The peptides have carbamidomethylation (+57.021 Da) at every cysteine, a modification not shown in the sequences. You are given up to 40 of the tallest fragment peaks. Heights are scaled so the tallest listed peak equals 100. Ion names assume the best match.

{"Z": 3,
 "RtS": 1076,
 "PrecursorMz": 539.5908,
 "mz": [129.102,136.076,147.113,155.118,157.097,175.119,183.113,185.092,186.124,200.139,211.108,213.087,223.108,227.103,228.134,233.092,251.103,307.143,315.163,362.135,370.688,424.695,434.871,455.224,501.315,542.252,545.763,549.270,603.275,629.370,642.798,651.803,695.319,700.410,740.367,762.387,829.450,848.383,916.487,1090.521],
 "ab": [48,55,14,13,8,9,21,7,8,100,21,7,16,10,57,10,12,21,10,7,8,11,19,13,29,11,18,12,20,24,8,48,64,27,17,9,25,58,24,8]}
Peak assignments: 147.11 y1 | 307.14 y2 | 549.27 y4 | 848.38 y7 | 424.70 y7^2 | 1090.52 y10 | 545.76 y10^2 | 603.28 y11^2 | 651.80 y12^2 | 434.87 y12^3 | 695.32 y13^2 | 228.13 b2 | 315.16 b3 | 129.10 y1-18 | 642.80 y12-18^2 | 211.11 b2-17 | 200.14 a2 | 157.10 internal-SP-28 | 185.09 internal-SP | 186.12 internal-GK | 213.09 internal-PD | 455.22 internal-PDGGK
Putative peptide: NLSPDGGKPSDELCK
Match probability: 99%
Other possibilities: none found
Modifications: only the fixed ones | Calculated mass: 1615.7512 Da | Mass error: -0.4 ppm | Cleavages seen: 8 of 14 | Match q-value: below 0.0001 | Protein match: Superoxide dismutase (NEZAVI_LOCUS15925, A0A9P0MYE1) | Residues: 99-113 | Stretches of unproven order: N1-L2, G6-K8, P9-D11, E12-L13

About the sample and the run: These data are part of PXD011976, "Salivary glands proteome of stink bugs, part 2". The origin of the sample is Nezara viridula. The proteins were cleaved with trypsin. Instrument of acquisition: Q Exactive Plus.